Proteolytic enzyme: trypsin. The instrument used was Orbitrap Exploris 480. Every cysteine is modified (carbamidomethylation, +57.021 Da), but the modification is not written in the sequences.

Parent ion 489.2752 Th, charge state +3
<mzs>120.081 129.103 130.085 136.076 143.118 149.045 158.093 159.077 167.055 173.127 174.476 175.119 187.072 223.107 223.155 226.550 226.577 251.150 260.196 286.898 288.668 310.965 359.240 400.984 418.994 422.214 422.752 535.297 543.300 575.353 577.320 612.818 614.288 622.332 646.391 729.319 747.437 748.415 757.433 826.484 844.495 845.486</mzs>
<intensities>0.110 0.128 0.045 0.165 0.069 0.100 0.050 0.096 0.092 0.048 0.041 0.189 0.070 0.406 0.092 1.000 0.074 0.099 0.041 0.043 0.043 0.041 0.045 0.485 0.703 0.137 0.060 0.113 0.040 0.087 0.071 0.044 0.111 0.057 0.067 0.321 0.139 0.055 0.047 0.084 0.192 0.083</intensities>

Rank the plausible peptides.
HIGNLSPTASISIR
Assignment confidence: 99%

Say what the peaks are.
y(8)+ 844.495, y(1)+ 175.119, y(7)+ 747.437, b(4)+ 422.214, b(5)+ 535.297, b(2)+ 251.150, a(2)+ 223.155, y(5)+ 575.353, y(8)-H2O+ 826.484, y(6)+ 646.391, y(8)++ 422.752, b(6)+ 622.332, y(1)-NH3+ 158.093

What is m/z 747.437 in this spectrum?
The peak at m/z 747.437 is assigned to y(7)+, which represents the last 7 residues (TASISIR), charge 1+.

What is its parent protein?
Bacterial surface antigen (D15) domain-containing protein (FOMPIDRAFT_1025378, S8DZA4, Fomitopsis schrenkii), residues 284 to 297.